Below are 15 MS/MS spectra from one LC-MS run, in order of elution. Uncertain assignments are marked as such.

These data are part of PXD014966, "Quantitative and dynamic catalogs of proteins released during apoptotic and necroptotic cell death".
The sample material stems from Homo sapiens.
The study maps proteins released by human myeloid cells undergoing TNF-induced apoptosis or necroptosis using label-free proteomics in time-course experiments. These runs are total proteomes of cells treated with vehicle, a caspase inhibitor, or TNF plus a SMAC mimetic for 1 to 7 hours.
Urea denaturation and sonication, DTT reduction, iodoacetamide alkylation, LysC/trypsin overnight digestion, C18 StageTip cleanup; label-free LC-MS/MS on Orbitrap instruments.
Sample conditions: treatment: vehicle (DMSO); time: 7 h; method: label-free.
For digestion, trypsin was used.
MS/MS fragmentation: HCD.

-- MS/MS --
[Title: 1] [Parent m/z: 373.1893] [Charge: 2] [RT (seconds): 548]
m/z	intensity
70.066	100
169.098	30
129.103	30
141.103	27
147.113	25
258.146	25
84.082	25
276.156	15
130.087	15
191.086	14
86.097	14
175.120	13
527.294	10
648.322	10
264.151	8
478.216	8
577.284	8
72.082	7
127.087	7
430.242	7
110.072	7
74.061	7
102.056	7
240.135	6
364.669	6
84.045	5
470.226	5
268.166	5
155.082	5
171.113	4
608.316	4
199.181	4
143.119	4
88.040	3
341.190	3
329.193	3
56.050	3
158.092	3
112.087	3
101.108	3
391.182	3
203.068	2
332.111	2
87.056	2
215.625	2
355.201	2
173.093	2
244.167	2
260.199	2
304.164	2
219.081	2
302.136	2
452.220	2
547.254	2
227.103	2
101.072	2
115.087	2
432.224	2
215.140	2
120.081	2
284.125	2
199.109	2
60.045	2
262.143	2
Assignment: PAVSDEK, probability 99%
Mods: none
Monoisotopic mass: 744.3654 Da
Error: -1.8 ppm
Source protein: Proliferation marker protein Ki-67 (MKI67, P46013)
Organism: Homo sapiens
Order not shown by the fragments: none
Assignments: 70.066 imm. P; 169.098 b2; 129.103 y1-18; 141.103 a2; 147.113 y1; 258.146 y2-18; 84.082 imm. K-17; 276.156 y2; 130.087 y1-17; 648.322 y6; 478.216 y4; 577.284 y5; 72.082 imm. V; 102.056 imm. E; 84.045 imm. E-18; 470.226 b5; 268.166 b3; 171.113 int AV; 143.119 int AV-28; 88.040 imm. D; 101.108 imm. K; 391.182 y3; 203.068 int SD; 332.111 int SDE; 355.201 b4; 302.136 int VSD; 452.220 b5-18; 284.125 int VSD-18; 60.045 imm. S

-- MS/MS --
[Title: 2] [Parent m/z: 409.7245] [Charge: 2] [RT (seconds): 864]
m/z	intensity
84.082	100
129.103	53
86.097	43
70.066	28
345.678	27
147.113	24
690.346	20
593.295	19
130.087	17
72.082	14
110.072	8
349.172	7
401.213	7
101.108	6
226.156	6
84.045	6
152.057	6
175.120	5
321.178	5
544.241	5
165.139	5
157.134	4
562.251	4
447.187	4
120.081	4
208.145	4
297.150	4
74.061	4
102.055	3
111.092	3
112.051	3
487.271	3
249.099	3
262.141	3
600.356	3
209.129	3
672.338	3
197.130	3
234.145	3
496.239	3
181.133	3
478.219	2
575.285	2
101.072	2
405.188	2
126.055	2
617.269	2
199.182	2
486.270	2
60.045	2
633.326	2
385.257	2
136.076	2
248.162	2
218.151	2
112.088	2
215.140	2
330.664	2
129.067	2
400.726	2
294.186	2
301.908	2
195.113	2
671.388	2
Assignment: KPPFSDK, probability 99%
Mods: none
Monoisotopic mass: 817.4334 Da
Error: +1.3 ppm
Source protein: Lymphocyte cytosolic protein 2 (LCP2, Q13094)
Organism: Homo sapiens
Order not shown by the fragments: none
Assignments: 84.082 imm. K-17; 129.103 y1-18; 70.066 imm. P; 345.678 y6^2; 147.113 y1; 690.346 y6; 593.295 y5; 130.087 y1-17; 349.172 y3; 401.213 prec-17^2; 101.108 a1; 226.156 b2; 544.241 int PPFSD; 447.187 int PFSD; 120.081 imm. F; 208.145 b2-18; 297.150 y5^2; 262.141 y2; 209.129 b2-17; 672.338 b6; 496.239 y4; 575.285 y5-18; 60.045 imm. S

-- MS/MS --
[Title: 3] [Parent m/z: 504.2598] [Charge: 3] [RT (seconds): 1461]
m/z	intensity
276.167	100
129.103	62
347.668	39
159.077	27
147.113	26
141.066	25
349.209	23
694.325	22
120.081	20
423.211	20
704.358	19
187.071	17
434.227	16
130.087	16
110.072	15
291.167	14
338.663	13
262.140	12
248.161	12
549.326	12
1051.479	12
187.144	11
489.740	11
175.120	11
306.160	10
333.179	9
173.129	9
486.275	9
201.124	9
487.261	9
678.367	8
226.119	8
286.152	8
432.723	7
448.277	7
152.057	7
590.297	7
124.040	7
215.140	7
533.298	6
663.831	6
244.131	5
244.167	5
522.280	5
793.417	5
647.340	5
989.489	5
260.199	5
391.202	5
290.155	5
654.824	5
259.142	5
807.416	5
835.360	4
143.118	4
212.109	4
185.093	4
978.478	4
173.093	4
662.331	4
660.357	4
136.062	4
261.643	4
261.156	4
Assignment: ERHVGDLGNVTADK, probability 98%
Mods: none
Monoisotopic mass: 1509.7536 Da
Error: +2.6 ppm
Source protein: Superoxide dismutase [Cu-Zn] (SOD1, P00441)
Organism: Homo sapiens
Specificity: one end was not made by the enzyme
Order not shown by the fragments: E1-R2
Assignments: 129.103 y1-18; 347.668 b6^2; 147.113 y1; 694.325 b6; 423.211 b3; 704.358 y7; 434.227 y4; 130.087 y1-17; 110.072 imm. H; 338.663 b6-18^2; 262.140 y2; 489.740 b9^2; 333.179 y3; 286.152 b2; 432.723 b8^2; 533.298 y5; 244.131 y2-18; 522.280 b4; 647.340 y6; 989.489 y10; 290.155 b5^2; 807.416 b7; 212.109 b3^2; 978.478 b9; 261.643 b4^2

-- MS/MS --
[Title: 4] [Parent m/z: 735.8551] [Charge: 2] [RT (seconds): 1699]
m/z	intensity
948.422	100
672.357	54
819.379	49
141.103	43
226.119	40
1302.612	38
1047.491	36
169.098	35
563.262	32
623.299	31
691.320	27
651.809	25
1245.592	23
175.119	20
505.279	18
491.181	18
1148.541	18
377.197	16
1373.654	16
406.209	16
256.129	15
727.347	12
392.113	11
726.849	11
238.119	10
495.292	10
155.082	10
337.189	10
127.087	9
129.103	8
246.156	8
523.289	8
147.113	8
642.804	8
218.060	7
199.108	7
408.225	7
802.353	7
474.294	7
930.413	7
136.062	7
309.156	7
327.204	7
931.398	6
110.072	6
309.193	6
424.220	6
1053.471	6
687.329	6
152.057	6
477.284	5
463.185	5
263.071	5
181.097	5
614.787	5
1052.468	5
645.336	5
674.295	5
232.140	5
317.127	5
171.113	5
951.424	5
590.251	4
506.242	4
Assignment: PAGPTVEQQGEMAR, probability 99%
Mods: none
Monoisotopic mass: 1469.6933 Da
Error: +1.6 ppm
Source protein: Delta-1-pyrroline-5-carboxylate synthase (ALDH18A1, P54886)
Organism: Homo sapiens
Order not shown by the fragments: none
Assignments: 948.422 y8; 819.379 y7; 141.103 a2; 226.119 b3; 1302.612 y12; 1047.491 y9; 169.098 b2; 563.262 y5; 623.299 y11^2; 691.320 y6; 651.809 y12^2; 1245.592 y11; 175.119 y1; 505.279 b6-18; 1148.541 y10; 377.197 y3; 1373.654 y13; 406.209 b5-18; 256.129 int GPT; 727.347 prec-17^2; 726.849 prec-18^2; 238.119 int GPT-18; 495.292 a6; 155.082 int GP; 127.087 int GP-28; 246.156 y2; 523.289 b6; 642.804 y12-18^2; 199.108 int PT; 802.353 y7-17; 930.413 y8-18; 931.398 y8-17; 424.220 b5; 687.329 y13^2; 181.097 int PT-18; 614.787 y11-17^2; 674.295 y6-17; 171.113 int PT-28; 506.242 y4

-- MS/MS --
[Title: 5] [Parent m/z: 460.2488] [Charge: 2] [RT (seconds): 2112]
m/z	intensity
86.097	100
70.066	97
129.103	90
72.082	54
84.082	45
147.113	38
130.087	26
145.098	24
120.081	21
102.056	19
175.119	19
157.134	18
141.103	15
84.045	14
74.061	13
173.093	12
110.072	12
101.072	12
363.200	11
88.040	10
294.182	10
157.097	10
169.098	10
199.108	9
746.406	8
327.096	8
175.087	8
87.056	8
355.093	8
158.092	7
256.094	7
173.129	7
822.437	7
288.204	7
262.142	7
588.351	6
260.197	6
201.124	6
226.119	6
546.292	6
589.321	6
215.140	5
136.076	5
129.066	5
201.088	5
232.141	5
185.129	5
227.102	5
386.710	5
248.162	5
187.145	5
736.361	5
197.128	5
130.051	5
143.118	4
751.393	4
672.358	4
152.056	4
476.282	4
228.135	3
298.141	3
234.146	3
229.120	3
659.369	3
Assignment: TASLEELR at M+1, probability 75%
Assignments: 86.097 imm. L/I; 145.098 a2; 102.056 imm. E; 175.119 y1; 84.045 imm. E-18; 74.061 a1; 173.093 b2; 746.406 y6; 158.092 y1-17; 288.204 y2; 546.292 y4; 659.369 y5

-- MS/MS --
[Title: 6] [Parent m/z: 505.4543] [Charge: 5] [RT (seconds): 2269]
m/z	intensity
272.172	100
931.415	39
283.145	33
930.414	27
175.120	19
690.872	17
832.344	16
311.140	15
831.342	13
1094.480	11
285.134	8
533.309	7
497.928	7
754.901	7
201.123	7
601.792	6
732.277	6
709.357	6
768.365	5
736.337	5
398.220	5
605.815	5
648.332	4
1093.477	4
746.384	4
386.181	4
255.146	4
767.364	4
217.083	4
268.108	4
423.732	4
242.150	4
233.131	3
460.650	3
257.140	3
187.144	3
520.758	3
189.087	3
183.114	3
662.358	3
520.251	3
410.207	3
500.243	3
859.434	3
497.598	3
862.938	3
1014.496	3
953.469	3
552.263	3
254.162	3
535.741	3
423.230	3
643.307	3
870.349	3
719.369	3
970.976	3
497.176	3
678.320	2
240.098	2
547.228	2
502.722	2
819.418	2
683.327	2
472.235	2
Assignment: LFHPSSESEQGLTRPHADTGSIR at M+1, probability 99%
Mods: none
Monoisotopic mass: 2521.2310 Da
Source protein: Phospholipase D1 (PLD1, Q13393)
Organism: Homo sapiens
Order not shown by the fragments: L1-H3, S6-E7, T13-R14, P15-H16, T19-I22
Assignments: 175.120 y1; 690.872 y13^2; 533.309 y5; 754.901 y14^2; 398.220 b3; 605.815 y11^2; 648.332 y6; 746.384 y14-17^2; 662.358 y12^2; 862.938 y16^2; 1014.496 y19^2; 953.469 y9; 719.369 y7; 970.976 y18^2; 819.418 y15^2

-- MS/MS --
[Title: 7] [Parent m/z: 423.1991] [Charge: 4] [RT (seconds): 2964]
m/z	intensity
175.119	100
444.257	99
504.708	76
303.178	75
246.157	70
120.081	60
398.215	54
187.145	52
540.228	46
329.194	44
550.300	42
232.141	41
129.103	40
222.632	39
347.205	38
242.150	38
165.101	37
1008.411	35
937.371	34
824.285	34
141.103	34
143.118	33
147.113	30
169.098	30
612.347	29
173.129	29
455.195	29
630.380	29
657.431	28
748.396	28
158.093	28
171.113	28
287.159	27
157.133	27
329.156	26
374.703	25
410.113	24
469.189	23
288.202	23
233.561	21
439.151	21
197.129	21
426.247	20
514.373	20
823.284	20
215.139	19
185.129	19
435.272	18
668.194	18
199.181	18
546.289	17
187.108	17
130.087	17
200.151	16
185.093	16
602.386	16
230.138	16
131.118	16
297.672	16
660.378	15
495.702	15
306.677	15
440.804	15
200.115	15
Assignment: INQEEVGLAAPAPTAR with an iron(III) ion in place of three protons (+52.911 Da) (unlocalised), probability 40%
Assignments: 175.119 y1; 444.257 y4; 246.157 y2; 329.194 y3-18; 222.632 y4^2; 347.205 y3; 242.150 int GLA; 165.101 y3-18^2; 612.347 y6; 158.093 y1-17; 426.247 y4-18; 823.284 b7; 297.672 y6-18^2; 306.677 y6^2

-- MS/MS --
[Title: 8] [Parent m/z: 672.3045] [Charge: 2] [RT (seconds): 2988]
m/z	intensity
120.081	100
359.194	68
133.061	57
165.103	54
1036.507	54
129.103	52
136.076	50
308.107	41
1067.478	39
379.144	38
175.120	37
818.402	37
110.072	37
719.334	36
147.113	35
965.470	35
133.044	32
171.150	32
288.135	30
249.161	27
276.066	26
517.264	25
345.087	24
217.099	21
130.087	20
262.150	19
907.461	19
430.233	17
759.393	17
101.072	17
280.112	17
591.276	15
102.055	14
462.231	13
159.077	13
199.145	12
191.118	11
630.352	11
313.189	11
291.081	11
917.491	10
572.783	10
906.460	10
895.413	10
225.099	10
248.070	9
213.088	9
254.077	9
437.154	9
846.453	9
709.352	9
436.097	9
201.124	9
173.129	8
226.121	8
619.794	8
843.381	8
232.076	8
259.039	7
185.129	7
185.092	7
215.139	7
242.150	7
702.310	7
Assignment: FC[Carbamidomethyl]AFVQEAESR, probability 99%
Mods: carbamidomethylation on C2
Monoisotopic mass: 1342.5976 Da
Error: -2.3 ppm
Source protein: Rho guanine nucleotide exchange factor 1 (ARHGEF1, Q92888)
Organism: Homo sapiens
Order not shown by the fragments: F1-C2, A8-E9
Assignments: 120.081 imm. F; 1036.507 y9; 308.107 b2; 379.144 b3; 175.120 y1; 818.402 y7; 719.334 y6; 965.470 y8; 133.044 imm. C(cam); 262.150 y2; 101.072 imm. Q; 280.112 a2; 591.276 y5; 102.055 imm. E; 462.231 y4; 702.310 y6-17

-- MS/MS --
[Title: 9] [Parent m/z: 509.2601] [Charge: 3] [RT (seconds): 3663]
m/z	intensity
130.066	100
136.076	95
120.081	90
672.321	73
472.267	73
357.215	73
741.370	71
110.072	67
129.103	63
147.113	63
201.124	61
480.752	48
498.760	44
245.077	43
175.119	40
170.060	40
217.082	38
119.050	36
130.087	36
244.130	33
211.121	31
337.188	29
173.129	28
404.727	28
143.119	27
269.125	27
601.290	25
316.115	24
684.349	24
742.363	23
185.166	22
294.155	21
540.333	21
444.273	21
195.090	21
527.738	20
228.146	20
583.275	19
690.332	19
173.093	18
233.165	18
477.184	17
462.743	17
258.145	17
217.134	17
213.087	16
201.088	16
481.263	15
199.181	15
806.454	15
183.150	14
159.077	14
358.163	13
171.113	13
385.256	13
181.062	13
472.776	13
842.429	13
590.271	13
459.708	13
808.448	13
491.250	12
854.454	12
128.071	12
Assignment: ARPFPDGLAEDID[Dehydrated]K, probability 85%
Mods: dehydration on D13
Monoisotopic mass: 1524.7573 Da
Error: +0.8 ppm
Source protein: Elongation factor 2 (EEF2, P13639)
Organism: Homo sapiens
Order not shown by the fragments: A1-R2, P3-F4, P5-D6, E10-D11
Assignments: 120.081 imm. F; 672.321 y6; 472.267 b4; 357.215 y3; 741.370 b7; 129.103 y1-18; 147.113 y1; 130.087 y1-17; 244.130 y2; 211.121 b2-17; 601.290 y5; 316.115 int AED; 684.349 b6; 444.273 a4; 228.146 b2; 583.275 y5-18; 690.332 b13^2; 358.163 int EDI; 842.429 y8; 854.454 b8

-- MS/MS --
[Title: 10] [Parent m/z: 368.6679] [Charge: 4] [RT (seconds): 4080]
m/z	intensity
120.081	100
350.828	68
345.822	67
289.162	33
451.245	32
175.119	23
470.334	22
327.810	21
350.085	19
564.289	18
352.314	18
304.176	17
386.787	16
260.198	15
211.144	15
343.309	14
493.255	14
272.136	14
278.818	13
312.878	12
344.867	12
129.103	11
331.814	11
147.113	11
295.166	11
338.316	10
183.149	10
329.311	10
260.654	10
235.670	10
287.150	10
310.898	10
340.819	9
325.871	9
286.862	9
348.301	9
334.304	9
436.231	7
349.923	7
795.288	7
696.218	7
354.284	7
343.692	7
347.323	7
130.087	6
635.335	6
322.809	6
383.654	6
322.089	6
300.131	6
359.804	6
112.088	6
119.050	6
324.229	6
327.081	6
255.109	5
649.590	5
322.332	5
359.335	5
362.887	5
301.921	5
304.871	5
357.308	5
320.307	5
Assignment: GAVSAEQVIAGFNR plus an iron(III) ion in place of three protons (+52.911 Da), site not determined, probability 90%
Source protein: Prefoldin subunit 2 (PFDN2, Q9UHV9)
Organism: Homo sapiens
Assignments: 120.081 imm. F; 289.162 y2; 175.119 y1; 564.289 y5; 493.255 y4; 272.136 y2-17; 436.231 y3; 795.288 b8; 696.218 b7; 112.088 imm. R-17

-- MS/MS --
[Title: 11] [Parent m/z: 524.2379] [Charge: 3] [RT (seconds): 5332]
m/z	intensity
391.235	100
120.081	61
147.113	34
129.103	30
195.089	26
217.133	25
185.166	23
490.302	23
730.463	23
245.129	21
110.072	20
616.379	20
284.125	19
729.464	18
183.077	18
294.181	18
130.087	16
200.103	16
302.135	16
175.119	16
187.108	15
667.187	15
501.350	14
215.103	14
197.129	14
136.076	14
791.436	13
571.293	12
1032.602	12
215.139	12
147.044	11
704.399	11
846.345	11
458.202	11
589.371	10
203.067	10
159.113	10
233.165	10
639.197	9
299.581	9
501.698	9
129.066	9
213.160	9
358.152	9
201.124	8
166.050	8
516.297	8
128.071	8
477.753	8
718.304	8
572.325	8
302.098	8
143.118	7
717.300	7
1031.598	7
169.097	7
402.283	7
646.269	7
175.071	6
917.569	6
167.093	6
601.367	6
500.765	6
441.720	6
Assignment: AQDEGLLSDVVPFK plus an iron(III) ion in place of three protons (+52.911 Da), site not determined, probability 90%
Source protein: Trifunctional enzyme subunit beta, mitochondrial (HADHB, P55084)
Organism: Homo sapiens
Assignments: 391.235 y3; 120.081 imm. F; 147.113 y1; 129.103 y1-18; 490.302 y4; 284.125 int SDV-18; 183.077 b2-17; 294.181 y2; 130.087 y1-17; 200.103 b2; 302.135 int SDV; 667.187 b6; 791.436 y7; 704.399 y6; 589.371 y5; 639.197 a6

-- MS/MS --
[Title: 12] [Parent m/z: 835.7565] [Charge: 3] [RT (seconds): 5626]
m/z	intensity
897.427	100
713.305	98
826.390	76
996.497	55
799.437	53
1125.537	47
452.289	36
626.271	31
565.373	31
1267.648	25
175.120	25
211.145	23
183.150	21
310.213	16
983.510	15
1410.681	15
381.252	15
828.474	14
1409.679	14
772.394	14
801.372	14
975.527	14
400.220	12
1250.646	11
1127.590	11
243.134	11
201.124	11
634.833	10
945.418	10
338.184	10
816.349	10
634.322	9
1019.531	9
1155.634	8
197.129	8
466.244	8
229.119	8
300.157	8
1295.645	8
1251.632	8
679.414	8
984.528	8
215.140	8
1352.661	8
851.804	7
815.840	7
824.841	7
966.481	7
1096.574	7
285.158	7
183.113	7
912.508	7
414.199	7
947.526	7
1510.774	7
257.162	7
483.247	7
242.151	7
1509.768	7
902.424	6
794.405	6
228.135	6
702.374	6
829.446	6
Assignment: PIVAAINGSC[Carbamidomethyl]LGGGLEVAISC[Carbamidomethyl]QYR, probability 99%
Mods: carbamidomethylation on C10 and carbamidomethylation on C21
Monoisotopic mass: 2504.2516 Da
Error: -1.6 ppm
Source protein: Trifunctional enzyme subunit alpha, mitochondrial (HADHA, P40939)
Organism: Homo sapiens
Order not shown by the fragments: P1-I2, G8-L11
Assignments: 897.427 y7; 713.305 y5; 826.390 y6; 996.497 y8; 1125.537 y9; 452.289 b5; 626.271 y4; 565.373 b6; 1267.648 b14; 175.120 y1; 211.145 b2; 183.150 a2; 310.213 b3; 1410.681 y13 isotope; 381.252 b4; 1409.679 y13; 243.134 int LE; 201.124 int IS; 338.184 y2; 466.244 y3; 229.119 int EV; 300.157 int GLE; 1295.645 y11; 679.414 b7; 215.140 int LE-28; 1352.661 y12; 966.481 b10-17; 285.158 int ING; 183.113 int IS-18; 1510.774 b16 isotope; 242.151 int VAA; 1509.768 b16; 228.135 int IN

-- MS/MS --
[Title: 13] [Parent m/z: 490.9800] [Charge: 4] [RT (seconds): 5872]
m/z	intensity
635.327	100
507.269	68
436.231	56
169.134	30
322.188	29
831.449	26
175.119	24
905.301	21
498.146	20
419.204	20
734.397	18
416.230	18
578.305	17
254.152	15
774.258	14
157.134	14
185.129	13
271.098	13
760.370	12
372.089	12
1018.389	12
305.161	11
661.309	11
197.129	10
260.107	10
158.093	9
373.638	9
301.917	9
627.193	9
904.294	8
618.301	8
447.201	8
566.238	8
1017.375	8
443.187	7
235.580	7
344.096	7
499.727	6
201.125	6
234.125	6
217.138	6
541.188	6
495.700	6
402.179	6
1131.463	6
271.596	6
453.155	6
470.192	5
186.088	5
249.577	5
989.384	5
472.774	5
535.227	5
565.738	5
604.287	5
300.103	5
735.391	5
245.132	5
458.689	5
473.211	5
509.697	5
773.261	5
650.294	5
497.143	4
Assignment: LAMQEFMILPVGAANFR with an iron(III) ion in place of three protons (+52.911 Da); the site is not settled, probability 90%
Source protein: Alpha-enolase (ENO1, P06733)
Organism: Homo sapiens
Assignments: 635.327 y6; 507.269 y4; 436.231 y3; 169.134 int PV-28; 322.188 y2; 831.449 y8; 175.119 y1; 419.204 y3-17; 734.397 y7; 416.230 y8^2; 578.305 y5; 254.152 int PVG; 157.134 a2; 185.129 b2; 305.161 y2-17; 197.129 int PV; 260.107 int MQ; 158.093 y1-17; 904.294 b7; 618.301 y6-17; 1017.375 b8; 217.138 int MI-28; 186.088 int AN; 989.384 a8; 472.774 y9^2; 245.132 int MI

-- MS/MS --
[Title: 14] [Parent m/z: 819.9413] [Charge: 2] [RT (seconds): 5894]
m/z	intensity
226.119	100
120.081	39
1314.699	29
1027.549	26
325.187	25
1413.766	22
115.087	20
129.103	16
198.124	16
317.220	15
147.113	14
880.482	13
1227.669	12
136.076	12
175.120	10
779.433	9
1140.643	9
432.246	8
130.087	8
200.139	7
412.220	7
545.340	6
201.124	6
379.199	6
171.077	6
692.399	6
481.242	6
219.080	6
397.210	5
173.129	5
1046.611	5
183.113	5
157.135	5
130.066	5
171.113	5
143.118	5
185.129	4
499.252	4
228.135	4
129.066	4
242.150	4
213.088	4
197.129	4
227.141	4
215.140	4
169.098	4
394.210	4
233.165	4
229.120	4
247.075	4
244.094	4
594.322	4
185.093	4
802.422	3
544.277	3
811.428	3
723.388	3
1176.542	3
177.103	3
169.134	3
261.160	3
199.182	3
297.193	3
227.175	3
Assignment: PQVSSIFTSFLDGLK, probability 99%
Mods: none
Monoisotopic mass: 1637.8665 Da
Error: +1.0 ppm
Source protein: Alkyldihydroxyacetonephosphate synthase, peroxisomal (AGPS, O00116)
Organism: Homo sapiens
Order not shown by the fragments: P1-Q2, F10-L11, G13-L14
Assignments: 226.119 b2; 120.081 imm. F; 1314.699 y12; 1027.549 y9; 325.187 b3; 1413.766 y13; 129.103 y1-18; 198.124 a2; 317.220 y3; 147.113 y1; 880.482 y8; 1227.669 y11; 779.433 y7; 1140.643 y10; 432.246 y4; 130.087 y1-17; 200.139 int QV-28; 412.220 b4; 201.124 int SI; 692.399 y6; 481.242 b5-18; 173.129 int SI-28; 183.113 int SI-18; 171.113 int GL; 143.118 int GL-28; 499.252 b5; 228.135 int QV; 394.210 b4-18; 233.165 int IF-28; 229.120 int LD; 594.322 b6-18; 811.428 prec-17^2; 261.160 int IF; 297.193 a3

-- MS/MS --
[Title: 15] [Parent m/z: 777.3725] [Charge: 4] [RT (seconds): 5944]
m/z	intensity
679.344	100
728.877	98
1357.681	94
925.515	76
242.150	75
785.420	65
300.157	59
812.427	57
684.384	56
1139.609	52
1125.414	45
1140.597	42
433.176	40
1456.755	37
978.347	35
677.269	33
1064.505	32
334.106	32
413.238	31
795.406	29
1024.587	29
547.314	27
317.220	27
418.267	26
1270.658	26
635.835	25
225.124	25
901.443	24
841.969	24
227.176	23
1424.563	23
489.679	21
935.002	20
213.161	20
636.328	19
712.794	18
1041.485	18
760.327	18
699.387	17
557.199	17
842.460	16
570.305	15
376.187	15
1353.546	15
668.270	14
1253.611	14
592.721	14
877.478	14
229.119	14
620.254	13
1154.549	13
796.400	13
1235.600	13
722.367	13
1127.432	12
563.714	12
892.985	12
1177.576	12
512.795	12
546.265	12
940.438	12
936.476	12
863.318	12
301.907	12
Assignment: IQPGSQQADFLDALIVSMDVIQHETIGK and an iron(III) ion in place of three protons (+52.911 Da), position not fixed by the fragments, probability 90%
Source protein: X-ray repair cross-complementing protein 5 (XRCC5, P13010)
Organism: Homo sapiens
Assignments: 679.344 y12^2; 728.877 y13^2; 1357.681 y12; 925.515 y8; 242.150 b2; 785.420 y14^2; 300.157 int LDA; 812.427 y7; 1139.609 y10; 1125.414 b10; 433.176 int VSMD; 1456.755 y13; 978.347 b9; 334.106 int SMD; 413.238 int LDAL; 795.406 y7-17; 1024.587 y9; 547.314 y5; 317.220 y3; 418.267 y4; 1270.658 y11; 635.835 y11^2; 225.124 b2-17; 841.969 y15^2; 227.176 int LI; 1424.563 b13; 935.002 y17^2; 213.161 int IV; 570.305 y10^2; 376.187 int FLD; 1353.546 b12; 1253.611 y11-17; 877.478 y16^2; 229.119 int LD; 512.795 y9^2